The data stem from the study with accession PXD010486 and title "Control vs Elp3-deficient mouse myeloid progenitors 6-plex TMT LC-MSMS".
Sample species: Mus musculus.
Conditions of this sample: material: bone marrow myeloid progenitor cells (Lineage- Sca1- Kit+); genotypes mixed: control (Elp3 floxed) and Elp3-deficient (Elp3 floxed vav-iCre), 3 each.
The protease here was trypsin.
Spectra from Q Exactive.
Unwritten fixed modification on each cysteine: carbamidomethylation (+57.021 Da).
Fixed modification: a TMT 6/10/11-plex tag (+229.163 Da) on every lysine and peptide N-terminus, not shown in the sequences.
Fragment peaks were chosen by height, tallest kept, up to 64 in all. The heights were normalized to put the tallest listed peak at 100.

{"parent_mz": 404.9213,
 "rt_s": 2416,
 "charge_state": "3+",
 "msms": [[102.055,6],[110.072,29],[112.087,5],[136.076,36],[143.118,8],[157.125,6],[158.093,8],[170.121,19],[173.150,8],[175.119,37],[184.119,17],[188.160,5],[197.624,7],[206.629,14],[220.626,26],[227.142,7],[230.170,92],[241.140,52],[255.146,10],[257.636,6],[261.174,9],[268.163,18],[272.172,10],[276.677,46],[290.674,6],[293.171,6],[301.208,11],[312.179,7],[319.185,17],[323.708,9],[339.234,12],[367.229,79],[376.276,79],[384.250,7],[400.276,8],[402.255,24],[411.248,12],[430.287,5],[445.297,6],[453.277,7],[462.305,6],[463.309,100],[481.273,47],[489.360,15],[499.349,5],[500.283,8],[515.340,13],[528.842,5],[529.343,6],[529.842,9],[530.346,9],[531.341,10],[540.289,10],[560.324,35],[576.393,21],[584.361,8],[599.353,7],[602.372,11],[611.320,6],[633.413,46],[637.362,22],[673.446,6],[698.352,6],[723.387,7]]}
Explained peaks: y1 +K 376.276, y2 +S 463.309, y3 +L 576.393, y4 +G 633.413, b1 +H 367.229, b1^2 184.119, b2 +N 481.273, b2^2 241.140, b3^2 +V 290.674, b4 +G 637.362, b4^2 319.185, y2-H2O 445.297, a1 339.234, a2 453.277, immonium H 110.072, whole tag 230.170
Likeliest peptide: HNVGLSK (0.99)
Mods: only the fixed ones | Explained intensity: 53% | Cleavages seen: 6 of 6 | From protein: Heterogeneous nuclear ribonucleoprotein D0 (Hnrnpd, Q60668) | Residues: 245-251 | Protein's organism: Mus musculus | Precursor neutral mass: 1211.742 Da | Specificity: one end was not made by the enzyme | Stretches of unproven order: none